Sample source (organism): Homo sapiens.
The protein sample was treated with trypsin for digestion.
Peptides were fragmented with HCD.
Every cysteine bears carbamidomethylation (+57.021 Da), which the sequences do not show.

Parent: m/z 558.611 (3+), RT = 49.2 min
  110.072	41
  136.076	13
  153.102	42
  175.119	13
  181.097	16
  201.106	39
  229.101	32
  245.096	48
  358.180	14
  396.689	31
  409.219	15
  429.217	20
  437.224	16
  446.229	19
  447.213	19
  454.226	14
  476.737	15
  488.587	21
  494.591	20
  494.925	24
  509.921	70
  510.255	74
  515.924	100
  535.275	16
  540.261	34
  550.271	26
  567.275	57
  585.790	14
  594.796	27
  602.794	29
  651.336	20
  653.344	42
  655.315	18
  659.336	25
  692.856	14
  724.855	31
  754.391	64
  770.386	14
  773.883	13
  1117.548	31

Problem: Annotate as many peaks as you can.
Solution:
- y1, 175.12
- y3, 409.22
- y4, 540.26
- y5, 653.34
- y6, 754.39
- y7++, 446.23
- y9, 1117.55
- y10++, 594.80
- y11++, 651.34
- y12++, 724.86
- y13+++, 515.92
- y7-H2O++, 437.22
- y9-H2O++, 550.27
- y10-H2O++, 585.79
- y12-CH4SO++, 692.86
- internal PM[Oxidation]L, 358.18
- internal APM[Oxidation]L, 429.22
- internal PM[Oxidation]LAPE, 655.32
- imm. H, 110.07

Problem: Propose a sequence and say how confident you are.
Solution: GAPM[Oxidation]LAPEHTLMSFR, 99%